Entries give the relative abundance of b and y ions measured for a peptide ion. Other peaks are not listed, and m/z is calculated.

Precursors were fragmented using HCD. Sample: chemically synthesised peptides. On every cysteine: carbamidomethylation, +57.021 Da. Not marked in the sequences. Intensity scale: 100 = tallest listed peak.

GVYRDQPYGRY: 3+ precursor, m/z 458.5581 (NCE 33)
157.097 10 b2
182.081 5 y1
328.164 9 y5++
338.182 3 y2
395.204 26 y3
476.262 2 b4
518.746 3 b9++
527.757 45 y8++
558.267 30 y4
591.289 8 b5
609.289 100 y9++
655.320 34 y5
719.347 17 b6
783.378 7 y6
898.405 4 y7

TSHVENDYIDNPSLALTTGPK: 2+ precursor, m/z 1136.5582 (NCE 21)
244.166 8 y2
301.187 19 y3
326.146 46 b3
402.235 15 y4
425.214 68 b4
503.282 26 y5
554.257 44 b5
616.366 23 y6
668.300 25 b6
687.404 30 y7
783.327 55 b7
946.390 47 b8
973.989 8 y18++
984.572 80 y10
1042.518 100 y19++
1059.474 70 b9
1086.034 10 y20++
1098.615 85 y11
1174.501 81 b10
1213.642 74 y12
1288.544 51 b11
1326.726 37 y13
1489.790 38 y14
1585.713 11 b14
1604.817 12 y15
1656.750 10 b15
1718.859 20 y16
1769.834 12 b16
1847.902 28 y17
1870.882 7 b17
1946.971 10 y18

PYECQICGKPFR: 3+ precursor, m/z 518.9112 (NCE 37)
175.119 25 y1
210.124 3 y3++
261.123 19 b2
274.171 1 y4++
302.682 1 y5++
322.187 5 y2
382.697 11 y6++
390.166 18 b3
419.240 92 y3
439.239 3 y7++
503.269 2 y8++
547.335 10 y4
550.197 12 b4
583.284 12 y9++
604.357 60 y5
647.805 6 y10++
678.255 13 b5
729.337 7 y11++
764.387 100 y6
791.339 3 b6
877.471 37 y7
1005.530 16 y8
1165.561 13 y9
1294.603 2 y10

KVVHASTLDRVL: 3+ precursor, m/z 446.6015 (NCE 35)
132.102 9 y1
228.171 2 b2
232.653 54 b4++
268.171 10 b5++
311.687 10 b6++
327.239 6 b3
362.211 2 b7++
387.271 48 y3
464.298 42 b4
476.267 5 b9++
502.298 97 y4
506.283 59 y9++
535.335 3 b5
554.317 3 b10++
555.817 12 y10++
605.351 19 y11++
615.382 83 y5
716.430 78 y6
723.415 5 b7
803.462 100 y7
874.499 58 y8
1011.558 11 y9

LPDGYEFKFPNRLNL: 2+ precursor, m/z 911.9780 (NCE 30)
132.102 1 y1
211.144 8 b2
246.145 1 y2
326.171 8 b3
383.193 8 b4
501.298 1 y8++
515.330 4 y4
546.256 10 b5
574.832 3 y9++
629.373 4 y5
639.354 2 y10++
675.298 19 b6
720.885 2 y11++
726.426 100 y6
732.867 6 b12++
749.396 33 y12++
789.409 6 b13++
806.910 9 y13++
822.367 9 b7
846.431 15 b14++
855.436 70 y14++
873.494 72 y7
950.462 14 b8
1001.589 29 y8
1097.530 12 b9
1148.657 28 y9
1277.700 19 y10
1440.763 3 y11
1497.785 5 y12
1612.812 7 y13
1709.865 1 y14

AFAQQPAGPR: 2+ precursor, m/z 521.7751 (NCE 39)
175.119 49 y1
219.113 43 b2
272.172 8 y2
290.150 10 b3
329.193 9 y3
497.283 100 y5
625.342 32 y6
753.400 20 y7
824.437 43 y8

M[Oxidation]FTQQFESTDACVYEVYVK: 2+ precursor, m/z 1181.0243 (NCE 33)
147.113 28 y1
246.181 23 y2
295.111 100 b2
396.159 38 b3
409.245 55 y3
508.313 32 y4
524.217 17 b4
637.356 20 y5
652.276 29 b5
800.419 37 y6
899.487 8 y7
928.387 6 b7
1059.518 7 y8
1130.555 7 y9
1245.582 7 y10
1433.662 7 y12

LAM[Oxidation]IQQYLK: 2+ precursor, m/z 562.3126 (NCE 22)
147.113 30 y1
185.128 37 b2
260.197 12 y2
332.164 33 b3
423.260 12 y3
445.248 11 b4
470.252 100 y7++
505.771 41 y8++
551.319 19 y4
573.307 8 b5
679.377 29 y5
701.365 5 b6
792.461 31 y6
864.428 6 b7
939.497 32 y7
977.512 9 b8
1010.534 10 y8

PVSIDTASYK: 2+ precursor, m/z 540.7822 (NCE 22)
147.113 6 y1
197.128 54 b2
284.160 10 b3
397.245 2 b4
492.256 3 y9++
512.271 8 b5
569.293 5 y5
613.319 3 b6
684.320 9 y6
797.404 6 y7
884.436 100 y8
983.504 11 y9

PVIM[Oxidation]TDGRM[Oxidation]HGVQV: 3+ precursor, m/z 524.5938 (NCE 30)
118.086 29 y1
197.128 82 b2
246.145 41 y2
310.213 11 b3
450.229 42 y8++
585.773 11 b10++
614.284 81 b11++
663.818 99 b12++
673.323 28 b6
688.326 100 y12++
727.848 37 b13++
737.861 47 y13++

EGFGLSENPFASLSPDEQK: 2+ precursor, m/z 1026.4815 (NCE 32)
147.113 4 y1
187.071 6 b2
275.171 12 y2
334.140 3 b3
391.161 10 b4
404.214 10 y3
504.245 6 b5
519.241 6 y4
591.277 3 b6
609.804 3 y11++
616.294 100 y5
703.326 63 y6
720.320 3 b7
816.410 17 y7
834.363 4 b8
903.442 39 y8
931.416 1 b9
974.479 20 y9
1078.484 1 b10
1121.547 8 y10
1149.521 2 b11
1218.600 59 y11
1236.553 1 b12
1332.643 16 y12
1436.669 1 b14
1461.686 5 y13
1548.718 13 y14
1661.802 1 y15
1718.823 1 y16

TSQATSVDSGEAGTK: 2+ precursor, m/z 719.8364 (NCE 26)
147.113 5 y1
189.087 14 b2
248.160 3 y2
305.182 13 y3
317.146 29 b3
376.219 14 y4
388.183 51 b4
489.230 19 b5
505.262 3 y5
562.283 15 y6
576.262 6 b6
625.797 31 y13++
649.315 25 y7
669.313 7 y14++
675.331 5 b7
764.342 86 y8
790.358 3 b8
863.411 44 y9
877.390 2 b9
950.443 100 y10
1051.490 97 y11
1122.527 71 y12
1250.586 6 y13

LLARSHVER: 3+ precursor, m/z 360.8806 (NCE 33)
175.119 41 y1
227.175 1 b2
270.648 3 y4++
304.162 8 y2
314.164 4 y5++
392.215 4 y6++
403.230 14 y3
427.733 72 y7++
484.275 100 y8++
540.289 8 y4
627.321 22 y5
678.405 2 b6

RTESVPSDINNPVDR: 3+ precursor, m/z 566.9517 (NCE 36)
175.119 33 y1
243.637 10 y4++
258.156 2 b2
290.146 8 y2
335.680 1 b6++
387.199 8 b3
389.214 8 y3
474.231 32 b4
486.267 75 y4
563.778 3 y10++
573.299 88 b5
600.310 28 y5
714.353 50 y6
757.384 6 b7
827.437 11 y7
872.411 100 b8
942.464 9 y8
985.495 6 b9
1029.496 10 y9
1099.538 7 b10
1126.549 5 y10
1213.581 2 b11